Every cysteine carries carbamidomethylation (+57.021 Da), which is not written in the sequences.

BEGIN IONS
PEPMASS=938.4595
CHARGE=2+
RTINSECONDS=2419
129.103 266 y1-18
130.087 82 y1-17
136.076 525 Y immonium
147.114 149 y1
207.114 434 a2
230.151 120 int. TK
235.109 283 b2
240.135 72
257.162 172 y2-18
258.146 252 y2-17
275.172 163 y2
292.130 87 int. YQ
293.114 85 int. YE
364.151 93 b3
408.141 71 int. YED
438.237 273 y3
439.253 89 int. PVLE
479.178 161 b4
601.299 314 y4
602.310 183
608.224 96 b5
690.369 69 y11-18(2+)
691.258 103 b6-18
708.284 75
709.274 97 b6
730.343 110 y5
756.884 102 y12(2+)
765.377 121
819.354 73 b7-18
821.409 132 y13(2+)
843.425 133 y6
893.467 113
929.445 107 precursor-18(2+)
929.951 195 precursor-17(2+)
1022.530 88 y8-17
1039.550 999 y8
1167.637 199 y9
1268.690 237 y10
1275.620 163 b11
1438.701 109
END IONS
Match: AYEDQ(+0.98)TKPVLEYYQK
Probability: 99%
Mods: deamidation on Q5
Molecular formula: C86H126N18O29
Monoisotopic mass: 1874.8938 Da
Mass error: +5.7 ppm
Intensity explained: 91%
Organism: Homo sapiens
Observed mass: 1874.904 Da
Order not fixed by the main ion series: A1-Y2, P8-V9

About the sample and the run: Source species: Homo sapiens. Digestion protease: trypsin. Fragmentation was done with HCD.